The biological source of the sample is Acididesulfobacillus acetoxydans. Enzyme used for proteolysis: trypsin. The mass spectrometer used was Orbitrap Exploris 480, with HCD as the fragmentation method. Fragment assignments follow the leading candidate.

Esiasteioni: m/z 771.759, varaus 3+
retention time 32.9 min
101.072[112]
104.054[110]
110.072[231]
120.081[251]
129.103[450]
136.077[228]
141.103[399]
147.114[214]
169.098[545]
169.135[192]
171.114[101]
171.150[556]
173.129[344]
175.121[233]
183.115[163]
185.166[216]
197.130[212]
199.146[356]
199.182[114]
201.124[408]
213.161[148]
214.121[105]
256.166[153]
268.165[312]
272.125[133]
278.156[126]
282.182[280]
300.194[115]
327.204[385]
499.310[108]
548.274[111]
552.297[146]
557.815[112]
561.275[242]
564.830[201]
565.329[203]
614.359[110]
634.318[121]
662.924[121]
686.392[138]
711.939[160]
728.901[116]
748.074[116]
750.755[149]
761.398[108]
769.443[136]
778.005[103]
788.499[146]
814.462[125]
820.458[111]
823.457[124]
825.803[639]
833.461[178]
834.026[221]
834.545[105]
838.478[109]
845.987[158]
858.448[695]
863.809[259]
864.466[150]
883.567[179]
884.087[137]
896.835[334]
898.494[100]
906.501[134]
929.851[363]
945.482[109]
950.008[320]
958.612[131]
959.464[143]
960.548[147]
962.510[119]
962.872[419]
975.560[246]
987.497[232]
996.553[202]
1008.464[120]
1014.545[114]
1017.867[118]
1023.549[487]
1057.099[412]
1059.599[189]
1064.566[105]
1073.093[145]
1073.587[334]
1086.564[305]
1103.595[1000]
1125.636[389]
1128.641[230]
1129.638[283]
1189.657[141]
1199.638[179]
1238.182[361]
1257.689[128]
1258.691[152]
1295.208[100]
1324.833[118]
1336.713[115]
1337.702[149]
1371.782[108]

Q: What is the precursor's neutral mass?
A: From (m/z − 1.00728) × 3 we get 2312.255 Da.

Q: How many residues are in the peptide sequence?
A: A total of 21 residues.

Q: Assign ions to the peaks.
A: y1 (147.114) | y2 (278.156) | y5 (561.275) | y7 (761.398) | y8 (858.448) | y9 (987.497) | y10 (1086.564) | y11 (1199.638) | y12 (1336.713) | y16^2 (906.501) | y17^2 (950.008) | y18^2 (1023.549) | y19^2 (1073.093) | y20^3 (748.074) | b2 (169.098) | b3 (268.165) | b8 (864.466) | b10^2 (557.815) | b11^2 (614.359) | b15^2 (820.458) | y1-18 (129.103) | y18-18^2 (1014.545) | y19-17^2 (1064.566) | b9-17 (960.548) | a2 (141.103) | imm(M) (104.054) | imm(H) (110.072) | imm(F) (120.081) | y19^2 13C (1073.587)

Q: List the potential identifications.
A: APVFSFSKLHLVEPSLGPEMK 0.90